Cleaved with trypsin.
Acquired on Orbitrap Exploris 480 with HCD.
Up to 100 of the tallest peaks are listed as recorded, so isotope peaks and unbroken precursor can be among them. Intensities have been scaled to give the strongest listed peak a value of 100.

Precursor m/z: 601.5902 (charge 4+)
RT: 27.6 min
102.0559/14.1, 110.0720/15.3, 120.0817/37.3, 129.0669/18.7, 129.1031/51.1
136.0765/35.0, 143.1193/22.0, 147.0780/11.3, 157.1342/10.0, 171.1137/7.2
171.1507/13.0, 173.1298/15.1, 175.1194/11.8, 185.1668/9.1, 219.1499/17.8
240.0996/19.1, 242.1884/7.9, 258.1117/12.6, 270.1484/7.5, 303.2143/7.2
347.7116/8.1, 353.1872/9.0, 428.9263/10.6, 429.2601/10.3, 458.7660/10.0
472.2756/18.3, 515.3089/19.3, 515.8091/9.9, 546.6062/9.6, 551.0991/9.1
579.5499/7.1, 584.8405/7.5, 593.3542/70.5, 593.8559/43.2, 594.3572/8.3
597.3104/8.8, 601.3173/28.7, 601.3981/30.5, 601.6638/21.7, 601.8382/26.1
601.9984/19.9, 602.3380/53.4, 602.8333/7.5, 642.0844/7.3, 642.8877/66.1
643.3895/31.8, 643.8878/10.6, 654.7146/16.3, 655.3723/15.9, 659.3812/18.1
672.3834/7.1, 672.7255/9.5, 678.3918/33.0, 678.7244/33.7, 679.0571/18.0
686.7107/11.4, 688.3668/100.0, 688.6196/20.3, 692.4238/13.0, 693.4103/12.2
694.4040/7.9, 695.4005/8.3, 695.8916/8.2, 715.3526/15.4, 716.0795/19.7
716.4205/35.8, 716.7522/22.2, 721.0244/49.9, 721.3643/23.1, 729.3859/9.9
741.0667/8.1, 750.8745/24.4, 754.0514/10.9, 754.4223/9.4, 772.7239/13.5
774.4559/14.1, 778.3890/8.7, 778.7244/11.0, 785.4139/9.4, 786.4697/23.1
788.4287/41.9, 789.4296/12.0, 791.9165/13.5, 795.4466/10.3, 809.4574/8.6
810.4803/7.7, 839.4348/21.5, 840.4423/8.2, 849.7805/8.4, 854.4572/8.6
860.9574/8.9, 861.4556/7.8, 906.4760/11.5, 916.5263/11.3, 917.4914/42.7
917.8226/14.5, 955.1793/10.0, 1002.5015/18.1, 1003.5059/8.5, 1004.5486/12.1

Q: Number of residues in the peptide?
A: The peptide is 22 residues long.

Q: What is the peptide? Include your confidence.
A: EQLATDKAYVVGVLKEGAEKVR 0.99

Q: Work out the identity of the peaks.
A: 102.0559 a(1), 136.0765 immonium Y, 175.1194 y(1), 240.0996 b(2)-18, 258.1117 b(2), 353.1872 b(3)-18, 428.9263 y(12)^3, 429.2601 y(12)^3 M+1, 458.7660 y(8)^2, 515.3089 y(9)^2, 515.8091 y(9)^2 M+1, 584.8405 y(11)-17^2, 593.3542 y(11)^2, 593.8559 y(11)^2 M+1, 594.3572 y(11)^2 M+2, 642.8877 y(12)^2, 643.3895 y(12)^2 M+1, 643.8878 y(12)^2 M+2, 654.7146 y(18)^3, 659.3812 y(6), 678.3918 y(19)^3, 678.7244 y(19)^3 M+1, 679.0571 y(19)^3 M+2, 692.4238 y(13)^2, 716.0795 y(20)^3, 716.4205 y(20)^3 M+1, 716.7522 y(20)^3 M+2, 788.4287 y(7), 789.4296 y(7) M+1, 809.4574 y(15)^2, 839.4348 b(8)-18, 840.4423 b(8)-18 M+1, 916.5263 y(8), 1002.5015 b(9)-18, 1003.5059 b(9)-18 M+1

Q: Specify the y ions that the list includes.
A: y1, y6, y7, y8, y9, y11, y12, y13, y15, y18, y19 and y20.

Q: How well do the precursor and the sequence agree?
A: Theoretical m/z = 601.5865, thus error = +6.1 ppm.

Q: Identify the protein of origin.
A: Tryptophan--tRNA ligase (trpS, A0A8S0XAT2), residues 282 to 303.

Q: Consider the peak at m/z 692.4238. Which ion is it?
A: m/z 692.4238 is assigned as y(13)^2, that is, the last 13 residues (VVGVLKEGAEKVR), charge 2+.